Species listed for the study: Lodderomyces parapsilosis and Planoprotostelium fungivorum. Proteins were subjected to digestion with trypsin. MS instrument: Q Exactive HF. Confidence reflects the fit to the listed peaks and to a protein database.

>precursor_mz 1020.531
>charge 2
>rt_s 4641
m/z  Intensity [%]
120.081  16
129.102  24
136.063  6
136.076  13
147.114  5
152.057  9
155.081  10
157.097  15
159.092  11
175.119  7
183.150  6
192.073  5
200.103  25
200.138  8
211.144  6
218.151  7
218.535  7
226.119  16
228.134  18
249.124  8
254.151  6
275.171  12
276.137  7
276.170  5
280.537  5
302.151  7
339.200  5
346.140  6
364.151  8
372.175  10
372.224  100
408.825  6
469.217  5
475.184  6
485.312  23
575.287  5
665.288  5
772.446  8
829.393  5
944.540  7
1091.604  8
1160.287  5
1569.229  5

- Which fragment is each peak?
  Imm-F 120.08, a2 129.10, y1 147.11, internal PG 155.08, b2 157.10, internal LP-28 183.15, internal AQ 200.10, a3 200.14, internal LP 211.14, y2 218.15, internal PGA 226.12, b3 228.13, internal FT 249.12, y3 275.17, internal LPGA 339.20, internal FTD-18 346.14, internal FTD 364.15, y4 372.22, y5 485.31, y8 772.45, y10 944.54, y11 1091.60

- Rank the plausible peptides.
  GVAQFTDMVFATSSILPGAK, 0.99

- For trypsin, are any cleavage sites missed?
  None were missed.

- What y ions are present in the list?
  y1, y2, y3, y4, y5, y8, y10 and y11.

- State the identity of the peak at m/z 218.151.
  m/z 218.151, ion y2, the last 2 residues (AK), charge 1+.